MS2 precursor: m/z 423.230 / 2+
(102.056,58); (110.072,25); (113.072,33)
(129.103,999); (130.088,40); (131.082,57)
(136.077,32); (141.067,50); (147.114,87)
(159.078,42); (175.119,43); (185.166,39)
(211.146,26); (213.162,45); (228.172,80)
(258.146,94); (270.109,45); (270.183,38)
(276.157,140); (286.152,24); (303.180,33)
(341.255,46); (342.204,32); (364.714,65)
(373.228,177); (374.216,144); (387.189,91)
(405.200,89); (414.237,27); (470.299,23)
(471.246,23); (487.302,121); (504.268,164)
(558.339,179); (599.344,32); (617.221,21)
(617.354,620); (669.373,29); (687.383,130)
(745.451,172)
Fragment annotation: 102.056: E immonium; 131.082: a2; 141.067: b2-H2O; 159.078: b2; 175.119: y1; 270.109: b3-H2O; 286.152: y2-NH3; 303.180: y2; 374.216: y3; 487.302: y4; 558.339: y5; 669.373: y6-H2O; 687.383: y6
Candidates:
1) GTEALAQR (0.99)
Chemical formula: C34H60N12O13 | Theoretical neutral mass: 844.4403 Da | Protein's organism: Acididesulfobacillus acetoxydans
Likely also present: VKLVEEK [z=2] - 147.114: y1; 228.172: b2; 276.157: y2; 341.255: b3; 405.200: y3; 504.268: y4; 617.354: y5; 745.451: y6

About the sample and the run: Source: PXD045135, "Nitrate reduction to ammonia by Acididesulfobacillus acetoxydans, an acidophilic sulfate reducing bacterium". The analysed material came from Acididesulfobacillus acetoxydans. Experimental condition: strain: DSM 29876; material: cells; medium: anoxic basal medium with glycerol and yeast extract; time: mid-exponential phase; treatment: nitrate as electron acceptor (20 mM nitrate). Digest: trypsin. Instrument used: Orbitrap Exploris 480. Fragmentation used: HCD.